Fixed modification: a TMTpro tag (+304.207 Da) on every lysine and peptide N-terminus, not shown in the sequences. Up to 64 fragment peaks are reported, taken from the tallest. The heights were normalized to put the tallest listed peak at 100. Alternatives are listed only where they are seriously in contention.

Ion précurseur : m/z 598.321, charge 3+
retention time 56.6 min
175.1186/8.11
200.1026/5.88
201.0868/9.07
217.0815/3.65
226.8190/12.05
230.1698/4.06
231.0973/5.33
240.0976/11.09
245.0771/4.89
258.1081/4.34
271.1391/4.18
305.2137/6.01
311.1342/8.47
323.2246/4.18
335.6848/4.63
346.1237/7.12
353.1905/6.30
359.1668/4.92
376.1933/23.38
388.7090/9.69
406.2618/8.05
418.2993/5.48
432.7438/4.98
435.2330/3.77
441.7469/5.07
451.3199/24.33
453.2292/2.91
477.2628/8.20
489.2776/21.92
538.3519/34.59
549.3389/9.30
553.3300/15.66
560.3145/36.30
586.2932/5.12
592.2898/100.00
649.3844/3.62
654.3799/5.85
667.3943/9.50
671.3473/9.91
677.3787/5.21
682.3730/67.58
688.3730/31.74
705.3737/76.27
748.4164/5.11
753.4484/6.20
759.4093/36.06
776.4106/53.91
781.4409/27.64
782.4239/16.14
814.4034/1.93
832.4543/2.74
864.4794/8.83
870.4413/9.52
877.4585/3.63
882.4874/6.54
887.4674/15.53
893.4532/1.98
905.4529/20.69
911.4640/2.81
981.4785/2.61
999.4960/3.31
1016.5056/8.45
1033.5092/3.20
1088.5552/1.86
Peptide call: TFEVTEDESK (prob. 99%)
Modifications: only the fixed ones
Explained intensity: 29%
Bond coverage: 9 of 9
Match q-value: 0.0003
Order not fixed by the main ion series: none
Assigned peaks: 305.21 cleaved tag; 346.12 internal TED; 406.26 b1; 451.32 y1; 538.35 y2; 553.33 b2; 649.38 y3-H2O; 654.38 a3; 667.39 y3; 682.37 b3; 753.45 a4; 781.44 b4; 782.42 y4; 864.48 b5-H2O; 882.49 b5; 893.45 y5-H2O; 911.46 y5
Another precursor seems to contribute: GDDLAEQAQALSNR, charge 3, m/z 597.98; its peaks: 175.12 y1; 376.19 y3; 477.26 b2; 489.28 y4; 560.31 y5; 592.29 b3; 688.37 y6; 705.37 b4; 759.41 y7; 776.41 b5; 887.47 y8; 905.45 b6; 1016.51 y9; 1033.51 b7

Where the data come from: Enzymatic digestion was performed using trypsin. These spectra were measured on Orbitrap Fusion Lumos.